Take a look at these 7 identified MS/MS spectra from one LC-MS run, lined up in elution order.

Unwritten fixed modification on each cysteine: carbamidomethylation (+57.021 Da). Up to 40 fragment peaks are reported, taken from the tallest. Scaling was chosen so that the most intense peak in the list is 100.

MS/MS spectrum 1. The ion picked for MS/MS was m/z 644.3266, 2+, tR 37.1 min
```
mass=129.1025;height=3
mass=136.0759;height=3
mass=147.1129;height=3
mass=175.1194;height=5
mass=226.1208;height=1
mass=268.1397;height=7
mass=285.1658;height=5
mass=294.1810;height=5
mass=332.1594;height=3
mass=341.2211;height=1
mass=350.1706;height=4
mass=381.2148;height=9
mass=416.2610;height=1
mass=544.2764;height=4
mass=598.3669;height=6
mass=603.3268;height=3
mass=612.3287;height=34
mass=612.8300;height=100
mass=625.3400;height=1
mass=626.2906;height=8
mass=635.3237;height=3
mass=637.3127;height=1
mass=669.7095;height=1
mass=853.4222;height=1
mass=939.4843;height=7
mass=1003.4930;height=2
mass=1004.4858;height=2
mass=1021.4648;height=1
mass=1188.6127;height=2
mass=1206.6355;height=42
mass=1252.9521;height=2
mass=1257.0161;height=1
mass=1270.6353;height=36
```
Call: QRPEDQVLM[Oxidation]R (90%)
Annotation:
175.1194 → y1
1003.4930 → y8
285.1658 → b2
626.2906 → b5
853.4222 → b7
598.3669 → y5-CH4SO
268.1397 → b2-NH3
612.3287 → prec-CH4SO(2+)
635.3237 → prec-H2O(2+)

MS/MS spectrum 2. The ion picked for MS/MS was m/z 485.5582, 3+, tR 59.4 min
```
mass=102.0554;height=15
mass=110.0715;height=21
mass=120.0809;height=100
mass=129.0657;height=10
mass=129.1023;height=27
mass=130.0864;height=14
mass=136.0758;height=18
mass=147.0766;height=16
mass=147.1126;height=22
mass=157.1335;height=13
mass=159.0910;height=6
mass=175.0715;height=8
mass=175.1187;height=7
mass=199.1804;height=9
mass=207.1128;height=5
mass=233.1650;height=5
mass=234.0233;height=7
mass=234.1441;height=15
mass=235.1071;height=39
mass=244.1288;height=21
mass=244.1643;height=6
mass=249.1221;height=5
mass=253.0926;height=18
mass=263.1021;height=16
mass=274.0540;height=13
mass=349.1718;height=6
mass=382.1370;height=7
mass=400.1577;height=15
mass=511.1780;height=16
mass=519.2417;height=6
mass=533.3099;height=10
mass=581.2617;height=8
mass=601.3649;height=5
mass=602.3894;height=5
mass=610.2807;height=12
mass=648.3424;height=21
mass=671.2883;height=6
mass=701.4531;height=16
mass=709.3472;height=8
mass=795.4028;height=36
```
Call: IFDHFDVGTEM[Oxidation]K (90%)
Annotation:
147.1126 → y1
581.2617 → y5
671.2883 → y11(2+)
129.1023 → y1-H2O
130.0864 → y1-NH3
233.1650 → a2
102.0554 → imm. E
110.0715 → imm. H
120.0809 → imm. F

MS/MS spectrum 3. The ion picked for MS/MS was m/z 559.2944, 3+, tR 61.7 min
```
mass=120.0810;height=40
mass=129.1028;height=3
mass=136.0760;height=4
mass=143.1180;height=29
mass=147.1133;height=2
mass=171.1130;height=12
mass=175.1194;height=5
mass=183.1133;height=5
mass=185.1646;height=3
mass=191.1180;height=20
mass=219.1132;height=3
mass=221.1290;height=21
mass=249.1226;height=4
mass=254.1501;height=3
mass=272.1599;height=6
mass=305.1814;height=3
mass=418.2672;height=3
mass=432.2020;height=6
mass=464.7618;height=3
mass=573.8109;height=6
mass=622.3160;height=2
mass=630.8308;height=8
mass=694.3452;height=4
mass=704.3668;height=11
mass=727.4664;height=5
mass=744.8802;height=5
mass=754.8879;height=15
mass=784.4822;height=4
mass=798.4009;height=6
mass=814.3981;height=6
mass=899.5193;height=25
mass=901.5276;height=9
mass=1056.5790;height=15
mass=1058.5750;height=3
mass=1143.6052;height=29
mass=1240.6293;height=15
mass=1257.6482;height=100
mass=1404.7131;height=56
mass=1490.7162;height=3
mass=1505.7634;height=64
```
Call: GITFNSGALNLRPCR (99%)
Annotation:
175.1194 → y1
432.2020 → y3
464.7618 → y7(2+)
1056.5790 → y9
1143.6052 → y10
1257.6482 → y11
1404.7131 → y12
1505.7634 → y13
171.1130 → b2
272.1599 → b3
798.4009 → y6-NH3
1240.6293 → y11-NH3
694.3452 → y12-NH3(2+)
744.8802 → y13-NH3(2+)
254.1501 → b3-H2O
143.1180 → a2
221.1290 → internal TF-CO
249.1226 → internal TF
120.0810 → imm. F

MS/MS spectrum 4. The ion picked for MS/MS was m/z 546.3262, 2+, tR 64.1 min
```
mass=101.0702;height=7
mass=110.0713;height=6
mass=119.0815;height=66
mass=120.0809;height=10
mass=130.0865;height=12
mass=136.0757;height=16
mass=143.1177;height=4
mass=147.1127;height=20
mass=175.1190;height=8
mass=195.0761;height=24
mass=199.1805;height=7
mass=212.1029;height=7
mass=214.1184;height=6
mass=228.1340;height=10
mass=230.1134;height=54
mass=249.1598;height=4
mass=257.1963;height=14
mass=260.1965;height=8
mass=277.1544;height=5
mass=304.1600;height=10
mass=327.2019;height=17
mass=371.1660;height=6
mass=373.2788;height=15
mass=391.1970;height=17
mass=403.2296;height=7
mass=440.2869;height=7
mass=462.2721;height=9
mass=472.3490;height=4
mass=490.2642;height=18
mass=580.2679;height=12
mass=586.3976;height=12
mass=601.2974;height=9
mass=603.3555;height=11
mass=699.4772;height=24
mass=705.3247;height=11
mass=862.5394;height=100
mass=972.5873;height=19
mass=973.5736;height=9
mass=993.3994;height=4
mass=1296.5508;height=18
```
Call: TQYLNVLIK (99%)
Annotation:
147.1127 → y1
260.1965 → y2
373.2788 → y3
472.3490 → y4
586.3976 → y5
699.4772 → y6
862.5394 → y7
230.1134 → b2
130.0865 → y1-NH3
973.5736 → y8-NH3
212.1029 → b2-H2O
214.1184 → internal NV
228.1340 → internal LN
249.1598 → internal YL-CO
277.1544 → internal YL
327.2019 → internal LNV
391.1970 → internal YLN
440.2869 → internal LNVL
490.2642 → internal YLNV
101.0702 → imm. Q
136.0757 → imm. Y

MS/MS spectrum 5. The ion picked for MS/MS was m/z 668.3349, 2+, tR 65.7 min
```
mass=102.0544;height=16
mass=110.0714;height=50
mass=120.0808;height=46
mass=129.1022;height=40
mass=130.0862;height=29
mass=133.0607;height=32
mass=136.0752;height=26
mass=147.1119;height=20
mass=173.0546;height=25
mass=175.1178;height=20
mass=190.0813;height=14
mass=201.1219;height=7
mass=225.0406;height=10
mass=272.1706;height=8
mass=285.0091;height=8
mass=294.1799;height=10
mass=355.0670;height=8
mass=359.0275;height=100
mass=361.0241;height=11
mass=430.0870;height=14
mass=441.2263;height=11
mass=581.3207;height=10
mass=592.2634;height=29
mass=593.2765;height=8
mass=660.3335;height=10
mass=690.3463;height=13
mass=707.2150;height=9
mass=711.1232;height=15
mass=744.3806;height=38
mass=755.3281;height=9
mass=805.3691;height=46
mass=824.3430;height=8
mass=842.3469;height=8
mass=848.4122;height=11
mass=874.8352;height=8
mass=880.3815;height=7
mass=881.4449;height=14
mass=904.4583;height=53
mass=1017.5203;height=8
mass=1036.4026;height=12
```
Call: [Gln->pyro-Glu]-QTEIHYSLSFK (99%)
Annotation:
147.1119 → y1
294.1799 → y2
581.3207 → y5
744.3806 → y6
881.4449 → y7
441.2263 → y7(2+)
592.2634 → b5
755.3281 → b6
842.3469 → b7
129.1022 → y1-H2O
130.0862 → y1-NH3
824.3430 → b7-H2O
102.0544 → imm. E
110.0714 → imm. H
120.0808 → imm. F
136.0752 → imm. Y

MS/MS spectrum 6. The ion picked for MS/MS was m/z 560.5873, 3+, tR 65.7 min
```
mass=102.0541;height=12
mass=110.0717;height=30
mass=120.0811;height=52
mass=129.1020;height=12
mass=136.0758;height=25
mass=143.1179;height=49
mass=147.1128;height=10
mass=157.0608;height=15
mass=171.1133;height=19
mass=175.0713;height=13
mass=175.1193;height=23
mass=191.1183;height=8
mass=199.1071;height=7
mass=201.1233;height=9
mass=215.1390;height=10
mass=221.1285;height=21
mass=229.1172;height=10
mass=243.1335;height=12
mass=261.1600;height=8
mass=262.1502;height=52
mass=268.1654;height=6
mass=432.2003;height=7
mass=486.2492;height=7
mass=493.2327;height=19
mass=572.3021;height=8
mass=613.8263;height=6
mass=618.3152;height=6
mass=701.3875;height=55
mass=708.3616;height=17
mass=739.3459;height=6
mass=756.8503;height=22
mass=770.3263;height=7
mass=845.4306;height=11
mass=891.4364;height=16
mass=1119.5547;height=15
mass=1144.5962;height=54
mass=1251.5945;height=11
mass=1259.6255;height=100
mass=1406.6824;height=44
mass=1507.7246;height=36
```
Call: SDPEFQMHAFIDSR (90%)
Annotation:
175.1193 → y1
262.1502 → y2
708.3616 → y6
845.4306 → y7
1251.5945 → y10
739.3459 → y12(2+)
493.2327 → y12(3+)
175.0713 → a2
770.3263 → internal PEFQMH
102.0541 → imm. E
110.0717 → imm. H
120.0811 → imm. F

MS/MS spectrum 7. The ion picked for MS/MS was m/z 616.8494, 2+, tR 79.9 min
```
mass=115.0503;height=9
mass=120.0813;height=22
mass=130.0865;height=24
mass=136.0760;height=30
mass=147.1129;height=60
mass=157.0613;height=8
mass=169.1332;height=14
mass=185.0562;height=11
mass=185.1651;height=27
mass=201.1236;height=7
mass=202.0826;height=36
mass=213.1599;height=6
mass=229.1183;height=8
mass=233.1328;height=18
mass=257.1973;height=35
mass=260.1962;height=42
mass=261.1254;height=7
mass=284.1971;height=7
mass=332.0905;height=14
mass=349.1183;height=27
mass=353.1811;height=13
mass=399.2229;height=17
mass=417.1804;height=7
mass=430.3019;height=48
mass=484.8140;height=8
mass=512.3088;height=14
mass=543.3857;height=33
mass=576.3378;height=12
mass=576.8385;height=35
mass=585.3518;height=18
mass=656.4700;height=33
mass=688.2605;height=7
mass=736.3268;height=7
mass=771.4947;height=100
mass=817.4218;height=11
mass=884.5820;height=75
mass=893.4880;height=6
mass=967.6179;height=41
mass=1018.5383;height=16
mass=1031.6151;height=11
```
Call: SNM[Oxidation]LDLLGIIK (99%)
Annotation:
147.1129 → y1
260.1962 → y2
430.3019 → y4
543.3857 → y5
656.4700 → y6
771.4947 → y7
884.5820 → y8
1031.6151 → y9
202.0826 → b2
349.1183 → b3
130.0865 → y1-NH3
967.6179 → y9-CH4SO
185.0562 → b2-NH3
332.0905 → b3-NH3
201.1236 → internal LD-CO
229.1183 → internal LD
233.1328 → internal M[Oxidation]L-CO
261.1254 → internal M[Oxidation]L
284.1971 → internal LLG
399.2229 → internal DLLG

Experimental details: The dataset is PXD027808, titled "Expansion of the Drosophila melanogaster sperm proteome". The origin of the sample is Drosophila melanogaster. Conditions of this sample: strain: w1118; material: sperm from seminal vesicles; time: 7 days old; medium: cornmeal medium. The digestion used trypsin. Data acquired on Q Exactive.